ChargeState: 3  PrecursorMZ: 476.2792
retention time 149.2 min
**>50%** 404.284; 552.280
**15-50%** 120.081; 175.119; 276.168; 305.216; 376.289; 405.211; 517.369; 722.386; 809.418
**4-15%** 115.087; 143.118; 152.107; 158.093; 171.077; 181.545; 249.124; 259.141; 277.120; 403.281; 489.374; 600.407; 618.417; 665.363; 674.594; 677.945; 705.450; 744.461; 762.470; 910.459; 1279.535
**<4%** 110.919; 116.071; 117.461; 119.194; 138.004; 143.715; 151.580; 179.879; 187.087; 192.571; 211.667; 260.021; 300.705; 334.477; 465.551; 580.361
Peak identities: 404.284 = b1, 552.280 = y4, 276.168 = y2, 517.369 = b2, 376.289 = a1, 120.081 = imm F, 175.119 = y1, 305.216 = tag ion, 722.386 = y6, 809.418 = y7, 405.211 = y3, 665.363 = y5, 762.470 = b5, 259.141 = y2-NH3, 277.120 = internal FE, 158.093 = y1-NH3, 618.417 = b3, 600.407 = b3-H2O, 249.124 = internal FE-CO, 489.374 = a2, 705.450 = b4, 744.461 = b5-H2O, 910.459 = y8
Assignment: (+304.21)-VLTSGIFETR (99%)
Chemical formula: C58[13C]7H108N14[15N]2O19
Monoisotopic mass: 1425.8152 Da
Share of listed intensity explained: 81%
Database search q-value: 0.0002
Source protein: Guanine nucleotide-binding protein G(olf) subunit alpha (Gnal, Q8CGK7)
Location: 189-198
Neutral mass: 1425.816 Da

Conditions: The sample derives from Mus musculus. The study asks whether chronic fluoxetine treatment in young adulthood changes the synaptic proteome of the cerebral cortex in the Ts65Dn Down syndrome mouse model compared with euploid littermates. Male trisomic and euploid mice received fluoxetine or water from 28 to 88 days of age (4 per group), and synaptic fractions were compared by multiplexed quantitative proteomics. Recorded for this sample: strain: Ts65Dn x B6C3F1 offspring; material: cerebral cortex synaptic fraction; extract: Triton-insoluble synaptic fraction. Protein digestion was performed with trypsin. MS instrument: Orbitrap Fusion.